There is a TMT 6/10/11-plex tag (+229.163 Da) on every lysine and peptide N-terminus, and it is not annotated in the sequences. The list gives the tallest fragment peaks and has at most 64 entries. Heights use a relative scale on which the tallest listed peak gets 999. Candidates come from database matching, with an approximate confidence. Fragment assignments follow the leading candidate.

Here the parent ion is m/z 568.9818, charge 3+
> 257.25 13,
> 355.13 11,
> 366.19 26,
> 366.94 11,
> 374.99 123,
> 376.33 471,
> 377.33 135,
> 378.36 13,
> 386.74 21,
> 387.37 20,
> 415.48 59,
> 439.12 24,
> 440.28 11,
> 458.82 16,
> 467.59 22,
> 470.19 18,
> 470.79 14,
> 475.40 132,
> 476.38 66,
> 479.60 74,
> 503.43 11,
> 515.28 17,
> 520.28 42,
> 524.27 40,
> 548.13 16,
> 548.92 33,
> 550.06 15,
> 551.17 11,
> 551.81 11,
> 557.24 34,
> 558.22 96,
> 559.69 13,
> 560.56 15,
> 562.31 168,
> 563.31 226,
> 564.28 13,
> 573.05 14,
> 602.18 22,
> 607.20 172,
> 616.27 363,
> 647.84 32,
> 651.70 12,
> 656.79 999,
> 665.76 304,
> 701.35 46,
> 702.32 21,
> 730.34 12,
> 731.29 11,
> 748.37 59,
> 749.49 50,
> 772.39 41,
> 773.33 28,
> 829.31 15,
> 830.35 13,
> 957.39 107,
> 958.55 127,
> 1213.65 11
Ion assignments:
ion	m/z
y1+ +K	376.33
y2+ +V	475.40
y3+ +S	562.31
y4+ +W	748.37
y4++	374.99
y6++ +GQ	467.59
b5+	701.35
b6+ +A	772.39
b6++	386.74
b7++ +G	415.48
b8+ +Q	957.39
b10++ +WS	616.27
b11++ +V	665.76
y8-H2O++	558.22
b11-H2O++	656.79
b10-H2O++ or b10-NH3++	607.20
y1+ 13C	377.33
b5+ 13C	702.32
Match: VGEGEAGQWSVK
Confidence: very high, 99%
Calculated mass: 1703.9248 Da | Precursor mass error: -0.7 ppm | Explained intensity: 74% | Protein match: Hexokinase-4 (Gck, P52792) | Residues: 91-102 | Organism: Mus musculus | Residues the ladder does not order: V1-E5

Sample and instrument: Derived from Mus musculus. The study asks what enzyme drives futile creatine cycling in thermogenic fat cells. A purified mitochondrial fraction with phosphocreatine hydrolase activity was analysed by quantitative proteomics, identifying TNAP, and adipose tissue from mice with adipocyte TNAP depletion was compared with controls. Samples were TMTpro-multiplexed, so each run holds several conditions. Proteins were proteolysed with trypsin. MS/MS on Orbitrap Fusion Lumos, fragmentation by CID. Expect fragment mass errors of up to 0.5 m/z.